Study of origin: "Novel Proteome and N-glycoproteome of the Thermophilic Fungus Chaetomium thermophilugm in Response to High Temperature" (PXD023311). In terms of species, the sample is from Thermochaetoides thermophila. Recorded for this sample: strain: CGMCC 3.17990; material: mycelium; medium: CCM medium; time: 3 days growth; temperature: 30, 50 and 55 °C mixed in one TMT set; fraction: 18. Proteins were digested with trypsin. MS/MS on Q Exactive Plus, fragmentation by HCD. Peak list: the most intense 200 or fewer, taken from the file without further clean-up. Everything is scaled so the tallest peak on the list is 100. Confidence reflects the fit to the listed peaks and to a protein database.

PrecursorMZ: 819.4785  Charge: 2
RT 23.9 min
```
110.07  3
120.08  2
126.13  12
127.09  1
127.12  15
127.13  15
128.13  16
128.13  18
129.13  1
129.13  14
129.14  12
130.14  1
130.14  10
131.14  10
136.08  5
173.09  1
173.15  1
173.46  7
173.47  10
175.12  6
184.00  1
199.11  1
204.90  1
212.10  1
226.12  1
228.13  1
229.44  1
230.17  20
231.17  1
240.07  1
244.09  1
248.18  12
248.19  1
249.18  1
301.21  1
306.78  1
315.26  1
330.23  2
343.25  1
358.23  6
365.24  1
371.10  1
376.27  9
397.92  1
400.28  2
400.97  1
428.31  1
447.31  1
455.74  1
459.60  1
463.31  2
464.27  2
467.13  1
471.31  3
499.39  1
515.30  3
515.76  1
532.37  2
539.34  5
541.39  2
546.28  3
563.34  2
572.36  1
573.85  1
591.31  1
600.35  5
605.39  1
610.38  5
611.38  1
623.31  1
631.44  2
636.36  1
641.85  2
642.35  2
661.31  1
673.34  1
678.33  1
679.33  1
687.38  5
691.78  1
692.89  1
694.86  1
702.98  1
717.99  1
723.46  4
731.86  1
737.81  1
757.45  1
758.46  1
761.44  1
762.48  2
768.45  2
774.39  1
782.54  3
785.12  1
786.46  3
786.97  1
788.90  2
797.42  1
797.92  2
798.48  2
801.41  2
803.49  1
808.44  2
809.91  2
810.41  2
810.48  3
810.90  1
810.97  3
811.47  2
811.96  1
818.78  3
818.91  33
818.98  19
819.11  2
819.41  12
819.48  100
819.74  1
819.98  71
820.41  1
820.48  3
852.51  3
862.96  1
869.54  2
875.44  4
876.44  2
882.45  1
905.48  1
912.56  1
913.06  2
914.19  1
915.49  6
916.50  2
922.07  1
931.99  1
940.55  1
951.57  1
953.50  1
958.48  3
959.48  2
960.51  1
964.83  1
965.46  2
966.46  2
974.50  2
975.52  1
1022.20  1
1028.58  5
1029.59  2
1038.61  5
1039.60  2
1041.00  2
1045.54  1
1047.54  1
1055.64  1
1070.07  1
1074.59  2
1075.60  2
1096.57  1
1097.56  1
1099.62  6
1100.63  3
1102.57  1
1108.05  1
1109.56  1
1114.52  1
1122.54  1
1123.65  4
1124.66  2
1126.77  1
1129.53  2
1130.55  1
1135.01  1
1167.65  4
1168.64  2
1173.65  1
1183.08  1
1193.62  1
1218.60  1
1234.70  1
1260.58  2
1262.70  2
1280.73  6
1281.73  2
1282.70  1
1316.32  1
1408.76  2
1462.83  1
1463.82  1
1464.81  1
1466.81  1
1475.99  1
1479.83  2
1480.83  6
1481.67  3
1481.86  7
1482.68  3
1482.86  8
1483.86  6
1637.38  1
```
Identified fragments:
126.13 reporter ion
127.12 reporter ion
127.13 reporter ion
128.13 reporter ion
128.13 reporter ion
129.13 reporter ion
129.13 reporter ion
129.14 reporter ion
130.14 reporter ion
130.14 reporter ion
131.14 reporter ion
136.08 Imm-Y
230.17 cleaved tag
231.17 cleaved tag 13C
330.23 a1
358.23 b1
376.27 y1
471.31 b2
539.34 y2
572.36 a3
600.35 b3
610.38 y3
611.38 y3 13C
687.38 b4
723.46 y4
758.46 a5
768.45 b5-18
786.46 b5
810.48 precursor-18(2+)
810.97 precursor-18(2+) 13C
819.48 precursor(2+)
819.98 precursor(2+) 13C
820.48 precursor(2+) 13C2
852.51 y5
915.49 b6
916.50 b6 13C
951.57 y6
1028.58 b7
1029.59 b7 13C
1038.61 y7
1039.60 y7 13C
1099.62 b8
1100.63 b8 13C
1167.65 y8
1262.70 b9
1280.73 y9
1281.73 y9 13C
Peptide: [TMT6plex]-QLESVELAYK[TMT6plex]
Confidence in the match: secure
PTMs: a TMT 6/10/11-plex tag on the N-terminus and a TMT 6/10/11-plex tag on K10 | Formula: C69[13C]8H126N14[15N]2O22 | Calculated monoisotopic mass: 1636.9442 Da | Bond coverage: 9 of 9 | Protein match: RAD50-interacting protein 1 (CTHT_0016280, G0S279) | Residues: 104-113 | Organism: Chaetomium thermophilum | Precursor neutral mass: 1636.942 Da